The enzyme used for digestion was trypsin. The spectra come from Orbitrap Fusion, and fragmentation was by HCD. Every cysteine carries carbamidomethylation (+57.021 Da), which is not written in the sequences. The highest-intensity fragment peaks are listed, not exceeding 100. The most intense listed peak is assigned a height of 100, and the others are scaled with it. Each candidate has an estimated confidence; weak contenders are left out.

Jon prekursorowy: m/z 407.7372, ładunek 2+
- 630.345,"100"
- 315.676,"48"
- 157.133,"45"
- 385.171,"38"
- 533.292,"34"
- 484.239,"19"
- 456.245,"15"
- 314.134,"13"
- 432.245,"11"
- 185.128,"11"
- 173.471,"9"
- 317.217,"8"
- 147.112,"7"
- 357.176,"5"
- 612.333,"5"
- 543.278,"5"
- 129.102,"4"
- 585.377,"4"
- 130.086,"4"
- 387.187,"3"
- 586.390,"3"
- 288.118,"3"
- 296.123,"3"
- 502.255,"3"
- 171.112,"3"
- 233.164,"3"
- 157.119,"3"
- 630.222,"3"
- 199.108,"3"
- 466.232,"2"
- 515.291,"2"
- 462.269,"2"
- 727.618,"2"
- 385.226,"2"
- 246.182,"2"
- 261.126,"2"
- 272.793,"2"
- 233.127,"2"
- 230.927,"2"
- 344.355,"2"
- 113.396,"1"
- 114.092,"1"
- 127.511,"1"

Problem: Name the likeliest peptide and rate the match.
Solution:
1. ALPTDAVK (very strong, 99%)

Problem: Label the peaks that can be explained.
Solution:
630.345,y6
315.676,y6 2+
157.133,a2
385.171,PTDA internal
533.292,y5
484.239,PTDAV internal
314.134,PTD internal
432.245,y4
185.128,b2
317.217,y3
147.112,y1
612.333,y6-H2O
129.102,y1-H2O
130.086,y1-NH3
387.187,TDAV internal
288.118,TDA internal
296.123,PTD-H2O internal
171.112,AV internal
199.108,PT internal
246.182,y2

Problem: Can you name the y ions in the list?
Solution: y1, y2, y3, y4, y5 and y6.